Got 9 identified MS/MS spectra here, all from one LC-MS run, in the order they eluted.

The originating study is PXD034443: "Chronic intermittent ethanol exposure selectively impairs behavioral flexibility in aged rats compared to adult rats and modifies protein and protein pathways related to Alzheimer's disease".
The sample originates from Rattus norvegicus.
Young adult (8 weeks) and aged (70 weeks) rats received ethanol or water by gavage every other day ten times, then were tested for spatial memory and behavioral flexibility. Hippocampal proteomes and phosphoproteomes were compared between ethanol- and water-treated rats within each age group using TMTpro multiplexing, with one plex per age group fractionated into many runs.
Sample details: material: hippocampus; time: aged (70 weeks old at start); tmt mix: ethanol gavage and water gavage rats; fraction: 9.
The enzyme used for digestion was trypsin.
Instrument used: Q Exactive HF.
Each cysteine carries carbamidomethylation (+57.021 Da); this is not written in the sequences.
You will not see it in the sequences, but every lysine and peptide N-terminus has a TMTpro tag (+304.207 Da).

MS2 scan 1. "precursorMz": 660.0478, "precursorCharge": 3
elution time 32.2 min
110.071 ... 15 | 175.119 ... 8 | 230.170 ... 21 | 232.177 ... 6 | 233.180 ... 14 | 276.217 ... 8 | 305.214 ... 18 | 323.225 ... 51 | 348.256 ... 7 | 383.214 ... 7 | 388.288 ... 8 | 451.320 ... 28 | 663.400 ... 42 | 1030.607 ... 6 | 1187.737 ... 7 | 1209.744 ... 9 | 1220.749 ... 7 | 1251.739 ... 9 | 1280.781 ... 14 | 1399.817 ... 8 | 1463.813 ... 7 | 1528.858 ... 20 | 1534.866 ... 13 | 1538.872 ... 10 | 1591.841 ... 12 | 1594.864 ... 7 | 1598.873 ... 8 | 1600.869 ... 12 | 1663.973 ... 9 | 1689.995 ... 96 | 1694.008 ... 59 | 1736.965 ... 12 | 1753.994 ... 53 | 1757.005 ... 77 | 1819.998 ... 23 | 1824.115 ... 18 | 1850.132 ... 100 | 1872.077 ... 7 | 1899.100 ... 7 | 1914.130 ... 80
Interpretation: M(ox)M(ox)VANKPDK [highly likely]
Precursor error: +0.3 ppm | Matched intensity: 14%
Fragment ions:
305.214	intact tag
451.320	y1
663.400	y3
1209.744	y5
1251.739	b6-CH4SO
1280.781	y6
1463.813	b8-CH4SO

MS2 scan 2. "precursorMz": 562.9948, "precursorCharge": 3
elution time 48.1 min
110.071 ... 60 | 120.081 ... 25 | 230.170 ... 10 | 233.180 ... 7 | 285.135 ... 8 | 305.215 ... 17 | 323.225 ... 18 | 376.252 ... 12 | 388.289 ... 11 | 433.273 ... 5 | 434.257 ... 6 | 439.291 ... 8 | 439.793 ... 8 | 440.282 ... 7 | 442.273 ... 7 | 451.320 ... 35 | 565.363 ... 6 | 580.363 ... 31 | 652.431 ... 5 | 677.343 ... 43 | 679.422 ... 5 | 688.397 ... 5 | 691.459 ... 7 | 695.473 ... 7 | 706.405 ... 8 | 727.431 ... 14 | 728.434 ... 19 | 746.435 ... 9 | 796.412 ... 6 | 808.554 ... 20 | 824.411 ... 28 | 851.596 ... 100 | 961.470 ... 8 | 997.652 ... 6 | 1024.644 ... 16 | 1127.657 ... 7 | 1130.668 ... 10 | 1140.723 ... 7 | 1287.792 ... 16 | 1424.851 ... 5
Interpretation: QVSSPAFTNK [highly likely]
Precursor error: +1.7 ppm | Matched intensity: 17% | Taxon: Rattus norvegicus
Fragment ions:
120.081	F immonium
305.215	intact tag
433.273	b1
434.257	y5-NH3 2+
451.320	y1
565.363	y2
688.397	b4-H2O
706.405	b4

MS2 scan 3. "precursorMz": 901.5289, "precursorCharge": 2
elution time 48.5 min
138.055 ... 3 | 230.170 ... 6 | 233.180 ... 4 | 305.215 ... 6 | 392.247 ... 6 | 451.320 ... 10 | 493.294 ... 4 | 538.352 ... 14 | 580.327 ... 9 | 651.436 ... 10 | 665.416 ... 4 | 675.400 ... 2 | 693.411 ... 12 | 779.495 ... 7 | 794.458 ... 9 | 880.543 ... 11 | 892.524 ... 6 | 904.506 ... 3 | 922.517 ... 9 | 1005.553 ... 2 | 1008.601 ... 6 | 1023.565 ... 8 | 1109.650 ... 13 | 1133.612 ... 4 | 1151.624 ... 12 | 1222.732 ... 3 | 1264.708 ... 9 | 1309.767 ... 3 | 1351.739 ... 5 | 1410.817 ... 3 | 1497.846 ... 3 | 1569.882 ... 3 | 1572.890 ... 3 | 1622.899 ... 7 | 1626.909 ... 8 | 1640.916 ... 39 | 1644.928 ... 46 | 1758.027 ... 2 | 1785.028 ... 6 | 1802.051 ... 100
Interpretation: STSITQTQLSK [almost certain]
Precursor error: -0.5 ppm | Matched intensity: 69%
Fragment ions:
305.215	intact tag
392.247	b1
451.320	y1
493.294	b2
538.352	y2
580.327	b3
651.436	y3
665.416	a4
675.400	b4-H2O
693.411	b4
779.495	y4
794.458	b5
880.543	y5
892.524	prec-H2O 2+
904.506	b6-H2O
922.517	b6
1005.553	b7-H2O
1008.601	y6
1023.565	b7
1109.650	y7
1133.612	b8-H2O
1151.624	b8
1222.732	y8
1264.708	b9
1309.767	y9
1351.739	b10
1410.817	y10
1802.051	prec

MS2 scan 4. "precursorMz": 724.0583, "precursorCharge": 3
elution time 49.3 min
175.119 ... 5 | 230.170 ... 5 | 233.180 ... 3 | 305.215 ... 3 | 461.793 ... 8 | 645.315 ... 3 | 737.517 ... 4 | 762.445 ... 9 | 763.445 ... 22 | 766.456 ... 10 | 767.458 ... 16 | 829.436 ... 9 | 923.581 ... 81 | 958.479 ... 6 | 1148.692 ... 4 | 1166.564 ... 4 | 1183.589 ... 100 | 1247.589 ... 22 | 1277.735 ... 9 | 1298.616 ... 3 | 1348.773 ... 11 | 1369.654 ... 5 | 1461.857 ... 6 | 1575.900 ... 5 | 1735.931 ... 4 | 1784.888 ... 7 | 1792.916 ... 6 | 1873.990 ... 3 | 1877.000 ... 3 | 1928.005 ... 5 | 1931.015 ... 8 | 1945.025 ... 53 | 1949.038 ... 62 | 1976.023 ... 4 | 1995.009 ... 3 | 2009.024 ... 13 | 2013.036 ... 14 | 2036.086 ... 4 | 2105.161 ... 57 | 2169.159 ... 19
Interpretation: KADPQEAINCLM(ox)R [almost certain]
Precursor error: -0.0 ppm | Matched intensity: 45% | Taxon: Rattus norvegicus
Fragment ions:
175.119	y1
305.215	intact tag
645.315	y5-CH4SO
737.517	b1
829.436	y7-CH4SO
923.581	b3
958.479	y8-CH4SO
1148.692	b5
1183.589	y10-CH4SO
1247.589	y10
1277.735	b6
1298.616	y11-CH4SO
1348.773	b7
1369.654	y12-CH4SO
1461.857	b8
1575.900	b9
1735.931	b10

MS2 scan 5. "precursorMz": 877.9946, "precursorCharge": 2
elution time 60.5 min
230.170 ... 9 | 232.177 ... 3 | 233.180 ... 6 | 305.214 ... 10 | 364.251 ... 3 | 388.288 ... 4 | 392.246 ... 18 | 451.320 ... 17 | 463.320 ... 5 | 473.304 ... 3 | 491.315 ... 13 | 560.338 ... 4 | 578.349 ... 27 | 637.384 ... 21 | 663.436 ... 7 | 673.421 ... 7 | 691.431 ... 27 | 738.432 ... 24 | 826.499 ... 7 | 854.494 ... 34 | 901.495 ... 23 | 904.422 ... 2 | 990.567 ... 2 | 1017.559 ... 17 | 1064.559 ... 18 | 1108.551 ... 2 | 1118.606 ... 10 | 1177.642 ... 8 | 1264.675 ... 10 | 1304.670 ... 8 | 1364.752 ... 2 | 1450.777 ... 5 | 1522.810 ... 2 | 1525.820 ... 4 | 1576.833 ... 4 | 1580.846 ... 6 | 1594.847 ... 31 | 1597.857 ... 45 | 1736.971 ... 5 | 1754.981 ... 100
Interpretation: SVSLYYTGEK [almost certain]
Precursor error: -0.1 ppm | Matched intensity: 76%
Fragment ions:
305.214	intact tag
364.251	a1
392.246	b1
451.320	y1
463.320	a2
473.304	b2-H2O
491.315	b2
560.338	b3-H2O
578.349	b3
637.384	y3
663.436	a4
673.421	b4-H2O
691.431	b4
738.432	y4
826.499	a5
854.494	b5
901.495	y5
1017.559	b6
1064.559	y6
1118.606	b7
1177.642	y7
1264.675	y8
1304.670	b9
1754.981	prec

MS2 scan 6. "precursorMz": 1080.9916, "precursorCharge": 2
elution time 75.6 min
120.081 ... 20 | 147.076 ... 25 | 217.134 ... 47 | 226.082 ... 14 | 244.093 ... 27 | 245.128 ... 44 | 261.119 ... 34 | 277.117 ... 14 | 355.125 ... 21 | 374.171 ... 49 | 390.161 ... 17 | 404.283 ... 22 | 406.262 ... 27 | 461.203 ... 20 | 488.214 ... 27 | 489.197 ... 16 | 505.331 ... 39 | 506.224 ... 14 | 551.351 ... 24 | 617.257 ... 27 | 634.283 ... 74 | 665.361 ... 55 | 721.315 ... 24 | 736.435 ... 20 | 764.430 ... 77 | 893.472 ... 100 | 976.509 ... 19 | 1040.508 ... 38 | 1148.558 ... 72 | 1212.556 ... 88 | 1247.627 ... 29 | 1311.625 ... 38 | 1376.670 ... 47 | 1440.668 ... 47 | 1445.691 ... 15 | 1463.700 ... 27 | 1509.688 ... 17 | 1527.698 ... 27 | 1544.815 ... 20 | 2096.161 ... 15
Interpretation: TVCVEM(ox)GDVESPFENQ [almost certain]
Precursor error: +0.5 ppm | Matched intensity: 88% | Taxon: Rattus norvegicus
Fragment ions:
120.081	F immonium
147.076	y1
217.134	int PF-CO
244.093	y2-NH3
245.128	int PF
261.119	y2
277.117	int FE
374.171	int PFE
390.161	y3
406.262	b1
461.203	int ESPF
488.214	int VCVE
505.331	b2
617.257	y5-NH3
634.283	y5
665.361	b3
721.315	y6
736.435	a4
764.430	b4
893.472	b5
976.509	b6-CH4SO
1040.508	b6
1148.558	b8-CH4SO
1212.556	b8
1247.627	b9-CH4SO
1311.625	b9
1376.670	b10-CH4SO
1440.668	b10
1463.700	b11-CH4SO
1509.688	b11-H2O
1527.698	b11

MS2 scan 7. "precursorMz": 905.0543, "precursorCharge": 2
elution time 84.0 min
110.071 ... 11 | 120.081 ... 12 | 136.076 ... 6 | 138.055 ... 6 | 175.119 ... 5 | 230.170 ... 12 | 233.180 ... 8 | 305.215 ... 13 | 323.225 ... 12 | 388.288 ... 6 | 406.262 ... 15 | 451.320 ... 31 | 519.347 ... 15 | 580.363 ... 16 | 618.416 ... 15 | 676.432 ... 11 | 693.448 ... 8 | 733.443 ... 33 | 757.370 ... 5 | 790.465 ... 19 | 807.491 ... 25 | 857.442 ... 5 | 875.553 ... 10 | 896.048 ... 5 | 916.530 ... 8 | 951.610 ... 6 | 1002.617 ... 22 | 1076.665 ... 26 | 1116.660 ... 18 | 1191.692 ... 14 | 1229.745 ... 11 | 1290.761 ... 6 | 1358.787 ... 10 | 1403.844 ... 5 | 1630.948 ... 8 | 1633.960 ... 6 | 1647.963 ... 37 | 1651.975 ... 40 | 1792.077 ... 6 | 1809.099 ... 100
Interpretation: TLVDGLVNIEK [almost certain]
Precursor error: +2.0 ppm | Matched intensity: 65% | Taxon: Rattus norvegicus
Fragment ions:
305.215	intact tag
406.262	b1
451.320	y1
519.347	b2
580.363	y2
618.416	b3
693.448	y3
733.443	b4
790.465	b5
807.491	y4
896.048	prec-H2O 2+
1002.617	b7
1076.665	y7
1116.660	b8
1191.692	y8
1229.745	b9
1290.761	y9
1358.787	b10
1403.844	y10
1809.099	prec

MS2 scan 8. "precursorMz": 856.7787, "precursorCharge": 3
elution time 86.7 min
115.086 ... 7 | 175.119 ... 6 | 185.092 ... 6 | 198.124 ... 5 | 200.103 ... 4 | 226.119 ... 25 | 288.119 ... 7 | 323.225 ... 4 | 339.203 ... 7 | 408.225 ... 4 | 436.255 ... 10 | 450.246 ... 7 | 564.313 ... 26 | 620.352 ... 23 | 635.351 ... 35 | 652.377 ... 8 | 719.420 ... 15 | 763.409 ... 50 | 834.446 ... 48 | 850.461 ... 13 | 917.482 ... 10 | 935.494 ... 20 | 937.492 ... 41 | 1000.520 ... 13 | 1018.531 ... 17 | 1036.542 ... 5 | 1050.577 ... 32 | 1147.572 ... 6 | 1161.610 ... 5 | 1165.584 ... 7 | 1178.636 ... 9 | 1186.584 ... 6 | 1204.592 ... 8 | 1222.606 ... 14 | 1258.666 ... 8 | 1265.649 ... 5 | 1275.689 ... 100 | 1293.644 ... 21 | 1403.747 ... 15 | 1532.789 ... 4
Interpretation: MQAQATTEGAPQLSMVGLFQR [almost certain]
Precursor error: -0.7 ppm | Matched intensity: 93% | Taxon: Rattus norvegicus
Fragment ions:
175.119	y1
198.124	int PQ-CO
200.103	int QA
226.119	int PQ
288.119	int TEG
339.203	int PQL
436.255	b1
450.246	y3
564.313	b2
620.352	y5
635.351	b3
719.420	y6
763.409	b4
834.446	b5
850.461	y7
917.482	b6-H2O
935.494	b6
937.492	y8
1018.531	b7-H2O
1036.542	b7
1050.577	y9
1147.572	b8-H2O
1161.610	y10-NH3
1165.584	b8
1178.636	y10
1204.592	b9-H2O
1222.606	b9
1258.666	y11-NH3
1265.649	a10
1275.689	y11
1293.644	b10
1403.747	y13
1532.789	y14

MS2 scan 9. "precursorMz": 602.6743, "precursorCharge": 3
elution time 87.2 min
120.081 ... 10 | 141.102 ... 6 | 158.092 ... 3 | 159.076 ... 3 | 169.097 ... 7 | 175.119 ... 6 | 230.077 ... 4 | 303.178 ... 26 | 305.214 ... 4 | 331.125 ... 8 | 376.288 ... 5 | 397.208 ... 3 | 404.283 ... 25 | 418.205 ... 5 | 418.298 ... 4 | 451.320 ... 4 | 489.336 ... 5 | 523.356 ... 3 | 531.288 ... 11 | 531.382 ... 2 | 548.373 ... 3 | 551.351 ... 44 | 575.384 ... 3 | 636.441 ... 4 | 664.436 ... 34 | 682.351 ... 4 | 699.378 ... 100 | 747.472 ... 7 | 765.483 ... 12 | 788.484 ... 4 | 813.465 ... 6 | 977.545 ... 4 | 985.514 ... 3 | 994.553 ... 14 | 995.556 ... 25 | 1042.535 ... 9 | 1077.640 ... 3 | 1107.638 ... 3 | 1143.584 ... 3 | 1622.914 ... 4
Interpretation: VFLTGGDLPALDGAR [almost certain]
Precursor error: +0.2 ppm | Matched intensity: 81%
Fragment ions:
120.081	F immonium
141.102	int PA-CO
158.092	y1-NH3
159.076	int TG
169.097	int PA
175.119	y1
230.077	int GGD
303.178	y3
305.214	intact tag
331.125	int TGGD
376.288	a1
397.208	int DLPA
404.283	b1
418.205	y4
523.356	a2
531.288	y5
551.351	b2
636.441	a3
664.436	b3
682.351	y7-NH3
699.378	y7
747.472	b4-H2O
765.483	b4
994.553	b7
1107.638	b8